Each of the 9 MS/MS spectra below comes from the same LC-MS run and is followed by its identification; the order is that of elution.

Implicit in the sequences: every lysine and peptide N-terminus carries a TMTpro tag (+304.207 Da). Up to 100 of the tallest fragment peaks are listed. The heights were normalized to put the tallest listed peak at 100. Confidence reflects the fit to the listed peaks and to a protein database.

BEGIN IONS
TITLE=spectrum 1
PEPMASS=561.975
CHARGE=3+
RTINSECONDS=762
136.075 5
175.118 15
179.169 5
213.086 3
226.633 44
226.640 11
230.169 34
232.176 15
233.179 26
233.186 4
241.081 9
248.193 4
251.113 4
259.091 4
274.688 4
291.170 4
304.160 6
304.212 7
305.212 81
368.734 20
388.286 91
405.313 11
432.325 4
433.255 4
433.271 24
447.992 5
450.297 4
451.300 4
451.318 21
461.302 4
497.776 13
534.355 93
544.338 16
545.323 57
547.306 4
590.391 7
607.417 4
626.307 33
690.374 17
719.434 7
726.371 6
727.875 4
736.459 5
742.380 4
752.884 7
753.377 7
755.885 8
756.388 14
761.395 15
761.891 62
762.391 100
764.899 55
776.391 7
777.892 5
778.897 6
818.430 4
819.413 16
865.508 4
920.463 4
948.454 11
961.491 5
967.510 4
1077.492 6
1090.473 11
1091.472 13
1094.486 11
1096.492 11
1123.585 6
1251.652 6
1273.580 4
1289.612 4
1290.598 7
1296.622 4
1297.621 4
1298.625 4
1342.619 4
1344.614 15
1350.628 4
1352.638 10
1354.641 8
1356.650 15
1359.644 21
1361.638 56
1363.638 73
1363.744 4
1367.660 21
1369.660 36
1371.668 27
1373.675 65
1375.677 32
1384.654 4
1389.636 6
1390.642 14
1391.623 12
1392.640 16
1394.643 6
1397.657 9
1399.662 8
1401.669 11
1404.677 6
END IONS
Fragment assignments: 304.212 y2²⁺; 305.212 tag ion; 368.734 y3²⁺; 433.255 y4²⁺; 433.271 b1; 451.318 y1; 497.776 y5²⁺; 590.391 y2-NH3; 607.417 y2; 690.374 b3; 719.434 y3-NH3; 736.459 y3; 819.413 b4; 865.508 y4; 920.463 a5; 948.454 b5; 1077.492 b6; 1123.585 y6; 1251.652 y7
Putative IDs:
1. QQEEEERK (confidence 90%)
Explained intensity: 16%
Residues the ladder does not order: none

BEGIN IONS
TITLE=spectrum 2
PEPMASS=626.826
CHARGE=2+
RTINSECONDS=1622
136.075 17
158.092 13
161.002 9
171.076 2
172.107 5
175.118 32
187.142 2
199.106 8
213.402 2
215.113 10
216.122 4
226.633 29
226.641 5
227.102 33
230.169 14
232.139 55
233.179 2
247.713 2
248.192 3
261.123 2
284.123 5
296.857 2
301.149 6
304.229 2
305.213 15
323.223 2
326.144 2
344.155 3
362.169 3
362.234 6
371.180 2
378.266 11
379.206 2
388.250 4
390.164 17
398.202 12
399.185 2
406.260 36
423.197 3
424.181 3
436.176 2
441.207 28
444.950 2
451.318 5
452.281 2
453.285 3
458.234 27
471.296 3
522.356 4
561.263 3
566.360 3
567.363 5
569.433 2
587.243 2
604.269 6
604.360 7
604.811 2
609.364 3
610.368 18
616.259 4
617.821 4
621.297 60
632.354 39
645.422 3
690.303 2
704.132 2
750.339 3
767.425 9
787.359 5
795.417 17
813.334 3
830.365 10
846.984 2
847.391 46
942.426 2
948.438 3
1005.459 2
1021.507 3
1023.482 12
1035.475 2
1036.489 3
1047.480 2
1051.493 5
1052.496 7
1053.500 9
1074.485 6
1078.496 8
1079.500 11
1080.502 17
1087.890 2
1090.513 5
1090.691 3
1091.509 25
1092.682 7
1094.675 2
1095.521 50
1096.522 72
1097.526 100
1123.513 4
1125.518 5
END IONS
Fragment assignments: 136.075 Imm-Y; 158.092 y1-NH3; 175.118 y1; 215.113 y2-NH3; 232.139 y2; 284.123 int PEG; 305.213 tag ion; 344.155 y3-NH3; 378.266 a1; 390.164 int PEY; 406.260 b1; 441.207 y4-NH3; 458.234 y4; 604.269 y5-NH3; 604.360 a3; 616.259 int PEYPE; 617.821 parent-H2O²⁺; 621.297 y5; 632.354 b3; 750.339 y6; 767.425 a4; 795.417 b4; 830.365 y7-NH3; 847.391 y7; 1021.507 b6
Putative IDs:
1. TPEYPEGR (confidence 99%)
Explained intensity: 44%
Residues the ladder does not order: P5-E6

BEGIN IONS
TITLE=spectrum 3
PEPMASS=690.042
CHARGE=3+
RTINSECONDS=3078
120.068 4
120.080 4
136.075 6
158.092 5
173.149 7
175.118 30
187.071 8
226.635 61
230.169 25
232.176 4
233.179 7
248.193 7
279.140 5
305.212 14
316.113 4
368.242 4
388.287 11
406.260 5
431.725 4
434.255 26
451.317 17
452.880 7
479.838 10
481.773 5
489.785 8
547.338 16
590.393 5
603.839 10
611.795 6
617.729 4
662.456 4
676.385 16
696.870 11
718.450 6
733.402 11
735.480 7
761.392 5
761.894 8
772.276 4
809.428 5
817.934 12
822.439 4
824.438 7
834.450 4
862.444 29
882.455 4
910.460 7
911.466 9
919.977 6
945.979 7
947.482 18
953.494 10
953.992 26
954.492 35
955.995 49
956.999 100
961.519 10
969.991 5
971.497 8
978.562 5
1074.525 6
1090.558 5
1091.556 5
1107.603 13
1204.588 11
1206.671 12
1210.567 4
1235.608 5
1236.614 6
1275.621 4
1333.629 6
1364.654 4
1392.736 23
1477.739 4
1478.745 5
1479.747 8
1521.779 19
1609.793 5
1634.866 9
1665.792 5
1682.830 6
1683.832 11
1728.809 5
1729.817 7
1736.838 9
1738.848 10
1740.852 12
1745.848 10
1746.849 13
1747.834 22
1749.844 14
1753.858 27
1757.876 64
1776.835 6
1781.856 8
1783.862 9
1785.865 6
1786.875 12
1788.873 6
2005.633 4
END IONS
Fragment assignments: 158.092 y1-NH3; 175.118 y1; 305.212 tag ion; 316.113 int EGE; 368.242 y3²⁺; 406.260 a1; 434.255 b1; 489.785 y5²⁺; 547.338 b2; 590.393 y2-NH3; 603.839 y7²⁺; 676.385 b3; 696.870 y9²⁺; 718.450 y3-NH3; 733.402 b4; 735.480 y3; 761.392 y10²⁺; 761.894 y10²⁺+i; 809.428 y11-NH3²⁺; 817.934 y11²⁺; 834.450 a5; 862.444 b5; 961.519 b6; 978.562 y5; 1090.558 b7; 1091.556 b7+i; 1107.603 y6; 1204.588 b8; 1206.671 y7; 1333.629 b9; 1392.736 y9; 1521.779 y10; 1634.866 y11
Putative IDs:
1. ELEGEVENEQKR (confidence 99%)
Explained intensity: 30%
Residues the ladder does not order: Q10-K11

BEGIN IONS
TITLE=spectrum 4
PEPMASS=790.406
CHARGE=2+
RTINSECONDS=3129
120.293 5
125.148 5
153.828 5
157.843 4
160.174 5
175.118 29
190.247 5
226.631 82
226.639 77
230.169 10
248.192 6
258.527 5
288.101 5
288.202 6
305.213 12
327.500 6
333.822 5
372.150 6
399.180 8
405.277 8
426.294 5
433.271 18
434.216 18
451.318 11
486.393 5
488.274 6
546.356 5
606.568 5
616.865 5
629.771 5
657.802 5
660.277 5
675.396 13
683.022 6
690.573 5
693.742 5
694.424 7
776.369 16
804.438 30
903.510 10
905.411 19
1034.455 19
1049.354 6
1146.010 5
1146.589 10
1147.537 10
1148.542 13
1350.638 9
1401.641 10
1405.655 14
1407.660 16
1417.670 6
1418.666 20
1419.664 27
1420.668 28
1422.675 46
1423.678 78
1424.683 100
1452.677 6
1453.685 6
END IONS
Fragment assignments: 175.118 y1; 305.213 tag ion; 372.150 int NEQ; 405.277 a1; 433.271 b1; 434.216 y3; 546.356 b2; 660.277 y5-NH3; 675.396 b3; 776.369 y6; 804.438 b4; 903.510 b5; 905.411 y7; 1034.455 y8; 1146.589 b7; 1147.537 y9; 1148.542 y9+i
Putative IDs:
1. QIEEVNEQMR (confidence 99%)
Explained intensity: 26%
Residues the ladder does not order: N6-E7, Q8-M9

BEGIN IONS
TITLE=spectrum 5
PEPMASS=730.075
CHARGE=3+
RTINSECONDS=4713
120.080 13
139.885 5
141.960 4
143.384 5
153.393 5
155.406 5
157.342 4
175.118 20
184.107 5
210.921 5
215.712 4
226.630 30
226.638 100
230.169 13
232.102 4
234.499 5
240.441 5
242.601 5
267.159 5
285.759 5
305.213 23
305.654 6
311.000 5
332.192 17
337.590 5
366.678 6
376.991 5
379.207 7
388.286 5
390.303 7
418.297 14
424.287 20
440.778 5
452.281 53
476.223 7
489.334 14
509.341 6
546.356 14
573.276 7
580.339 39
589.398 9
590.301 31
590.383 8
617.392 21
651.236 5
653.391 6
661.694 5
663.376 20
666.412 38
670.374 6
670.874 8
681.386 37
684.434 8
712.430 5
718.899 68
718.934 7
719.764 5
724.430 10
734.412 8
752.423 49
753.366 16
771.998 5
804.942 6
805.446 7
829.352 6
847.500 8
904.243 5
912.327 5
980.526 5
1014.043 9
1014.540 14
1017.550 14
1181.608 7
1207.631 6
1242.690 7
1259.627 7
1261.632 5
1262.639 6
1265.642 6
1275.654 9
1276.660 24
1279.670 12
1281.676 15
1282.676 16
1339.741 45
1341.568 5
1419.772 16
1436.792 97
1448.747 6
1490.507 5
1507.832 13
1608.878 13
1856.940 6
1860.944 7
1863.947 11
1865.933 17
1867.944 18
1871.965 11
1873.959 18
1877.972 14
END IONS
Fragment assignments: 120.080 Imm-F; 175.118 y1; 305.213 tag ion; 379.207 y3; 424.287 a1; 452.281 b1; 476.223 y4-NH3; 573.276 y5-NH3; 580.339 b2; 590.301 y5; 653.391 a3; 663.376 b3-H2O; 670.374 y9²⁺; 670.874 y9²⁺+i; 681.386 b3; 684.434 int PPGK; 718.899 y10²⁺; 724.430 a4; 734.412 b4-H2O; 752.423 b4; 753.366 y6; 804.942 y12²⁺; 805.446 y12²⁺+i; 847.500 int PPGKY; 1242.690 y8; 1339.741 y9; 1419.772 y10-NH3; 1436.792 y10; 1507.832 y11; 1608.878 y12
Putative IDs:
1. FQTAPPGKYPNGFR (confidence 99%)
Explained intensity: 48%
Residues the ladder does not order: G7-K8, P10-N11, G12-F13

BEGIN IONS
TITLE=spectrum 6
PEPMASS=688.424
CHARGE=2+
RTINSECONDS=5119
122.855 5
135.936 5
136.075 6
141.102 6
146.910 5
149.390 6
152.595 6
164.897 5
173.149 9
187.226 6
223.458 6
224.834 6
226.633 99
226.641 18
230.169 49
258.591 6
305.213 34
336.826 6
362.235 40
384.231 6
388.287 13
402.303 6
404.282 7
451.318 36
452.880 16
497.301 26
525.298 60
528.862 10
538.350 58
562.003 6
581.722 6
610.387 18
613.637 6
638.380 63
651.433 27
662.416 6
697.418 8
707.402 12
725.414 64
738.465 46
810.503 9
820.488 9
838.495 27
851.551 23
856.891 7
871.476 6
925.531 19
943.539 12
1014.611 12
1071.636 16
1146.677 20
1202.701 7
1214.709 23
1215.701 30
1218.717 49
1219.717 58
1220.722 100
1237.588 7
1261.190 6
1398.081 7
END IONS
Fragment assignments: 136.075 Imm-Y; 305.213 tag ion; 362.235 b1; 451.318 y1; 497.301 a2; 525.298 b2; 538.350 y2; 610.387 a3; 638.380 b3; 651.433 y3; 697.418 a4; 707.402 b4-H2O; 725.414 b4; 738.465 y4; 810.503 a5; 820.488 b5-H2O; 838.495 b5; 851.551 y5; 925.531 b6; 1014.611 y6
Putative IDs:
1. GYLSLSK (confidence 99%)
Explained intensity: 47%
Residues the ladder does not order: none

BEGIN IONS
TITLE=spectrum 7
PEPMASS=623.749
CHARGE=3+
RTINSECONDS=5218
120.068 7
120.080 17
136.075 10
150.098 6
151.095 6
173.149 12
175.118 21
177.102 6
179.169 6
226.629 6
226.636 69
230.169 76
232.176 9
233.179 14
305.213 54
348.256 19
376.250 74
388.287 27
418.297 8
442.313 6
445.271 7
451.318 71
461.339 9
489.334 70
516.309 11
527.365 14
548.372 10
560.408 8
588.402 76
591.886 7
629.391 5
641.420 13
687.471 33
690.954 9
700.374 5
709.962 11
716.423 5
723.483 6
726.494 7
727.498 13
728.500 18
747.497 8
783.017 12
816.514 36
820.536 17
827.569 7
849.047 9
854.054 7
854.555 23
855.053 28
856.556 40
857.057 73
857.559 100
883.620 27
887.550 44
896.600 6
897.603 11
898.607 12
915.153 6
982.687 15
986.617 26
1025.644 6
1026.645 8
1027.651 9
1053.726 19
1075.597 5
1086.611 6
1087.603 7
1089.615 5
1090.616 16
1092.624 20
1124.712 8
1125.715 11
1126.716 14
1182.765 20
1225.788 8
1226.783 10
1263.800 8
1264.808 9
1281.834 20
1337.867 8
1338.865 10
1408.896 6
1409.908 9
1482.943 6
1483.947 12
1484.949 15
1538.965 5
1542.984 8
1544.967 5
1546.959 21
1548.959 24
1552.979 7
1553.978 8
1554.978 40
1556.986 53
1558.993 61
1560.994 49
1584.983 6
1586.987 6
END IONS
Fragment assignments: 305.213 tag ion; 348.256 a1; 376.250 b1; 442.313 y2²⁺; 451.318 y1; 461.339 a2; 489.334 b2; 527.365 y4²⁺; 560.408 a3; 588.402 b3; 591.886 y5²⁺; 641.420 y6²⁺; 687.471 b4; 690.954 y7²⁺; 709.962 b8²⁺; 747.497 y8²⁺; 816.514 b5; 883.620 y2; 887.550 b6; 982.687 y3; 986.617 b7; 1053.726 y4; 1182.765 y5; 1264.808 y6-NH3; 1281.834 y6
Putative IDs:
1. ALVVEAVKK (confidence 99%)
Explained intensity: 36%
Residues the ladder does not order: none

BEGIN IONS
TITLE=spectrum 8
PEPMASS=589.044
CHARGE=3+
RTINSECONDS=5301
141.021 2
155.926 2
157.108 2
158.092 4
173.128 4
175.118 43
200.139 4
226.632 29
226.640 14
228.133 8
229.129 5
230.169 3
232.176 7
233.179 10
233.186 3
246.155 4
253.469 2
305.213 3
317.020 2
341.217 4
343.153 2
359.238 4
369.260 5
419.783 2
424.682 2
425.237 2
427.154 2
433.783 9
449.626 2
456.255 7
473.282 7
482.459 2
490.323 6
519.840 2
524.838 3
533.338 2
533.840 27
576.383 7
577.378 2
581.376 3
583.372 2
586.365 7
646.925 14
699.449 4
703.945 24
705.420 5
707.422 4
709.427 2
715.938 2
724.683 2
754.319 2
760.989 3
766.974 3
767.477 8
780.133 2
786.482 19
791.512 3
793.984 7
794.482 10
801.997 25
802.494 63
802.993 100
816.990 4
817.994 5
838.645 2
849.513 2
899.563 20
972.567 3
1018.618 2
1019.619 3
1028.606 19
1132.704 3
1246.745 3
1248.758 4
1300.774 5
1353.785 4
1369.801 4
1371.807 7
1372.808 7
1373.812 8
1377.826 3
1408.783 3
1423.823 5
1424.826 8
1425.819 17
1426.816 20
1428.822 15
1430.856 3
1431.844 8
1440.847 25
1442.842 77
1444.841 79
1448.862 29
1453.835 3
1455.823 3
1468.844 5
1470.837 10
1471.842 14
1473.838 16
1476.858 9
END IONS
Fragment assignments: 157.108 y1-H2O; 158.092 y1-NH3; 175.118 y1; 229.129 y2-NH3; 246.155 y2; 305.213 tag ion; 341.217 int ILN; 359.238 y3; 369.260 b1²⁺; 433.783 b2²⁺; 456.255 y4-NH3; 473.282 y4; 490.323 b3²⁺; 524.838 b4-H2O²⁺; 533.840 b4²⁺; 581.376 b5-H2O²⁺; 583.372 parent-NH3³⁺; 586.365 y5; 646.925 b6²⁺; 699.449 y6; 703.945 b7²⁺; 786.482 y7; 899.563 y8; 1028.606 y9
Putative IDs:
1. KEISILNIAR (confidence 99%)
Explained intensity: 24%
Residues the ladder does not order: none

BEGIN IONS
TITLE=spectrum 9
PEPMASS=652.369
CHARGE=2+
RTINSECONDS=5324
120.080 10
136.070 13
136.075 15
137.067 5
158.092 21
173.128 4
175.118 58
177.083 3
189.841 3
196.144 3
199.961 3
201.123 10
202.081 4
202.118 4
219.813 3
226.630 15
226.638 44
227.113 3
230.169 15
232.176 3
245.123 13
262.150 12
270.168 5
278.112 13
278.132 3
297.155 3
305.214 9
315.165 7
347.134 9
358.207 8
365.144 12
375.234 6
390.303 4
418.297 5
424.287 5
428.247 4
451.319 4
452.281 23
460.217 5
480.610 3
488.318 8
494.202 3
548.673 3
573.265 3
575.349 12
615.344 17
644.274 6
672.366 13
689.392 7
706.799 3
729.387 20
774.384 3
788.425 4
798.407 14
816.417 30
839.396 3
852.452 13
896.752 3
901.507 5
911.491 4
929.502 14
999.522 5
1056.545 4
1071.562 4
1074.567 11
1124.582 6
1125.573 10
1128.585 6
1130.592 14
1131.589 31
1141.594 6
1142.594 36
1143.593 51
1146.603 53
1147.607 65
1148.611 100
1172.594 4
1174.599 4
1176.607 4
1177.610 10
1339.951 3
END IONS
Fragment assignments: 120.080 Imm-F; 136.075 Imm-Y; 158.092 y1-NH3; 175.118 y1; 245.123 y2-NH3; 262.150 y2; 297.155 int NSL-H2O; 305.214 tag ion; 315.165 int NSL; 347.134 int YNS-H2O; 358.207 y3-NH3; 365.144 int YNS; 375.234 y3; 424.287 a1; 428.247 int NSLL; 452.281 b1; 488.318 y4; 575.349 y5; 615.344 b2; 672.366 y6-NH3; 689.392 y6; 729.387 b3; 788.425 a4; 798.407 b4-H2O; 816.417 b4; 852.452 y7; 901.507 a5; 911.491 b5-H2O; 929.502 b5
Putative IDs:
1. FYNSLLSR (confidence 99%)
Explained intensity: 37%
Residues the ladder does not order: none

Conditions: The origin of the sample is Mus musculus. The sample: run type: fraction series; material: soleus muscle; fraction: 30. Digested with trypsin. Fragmentation by HCD; spectra measured on Orbitrap Exploris 480.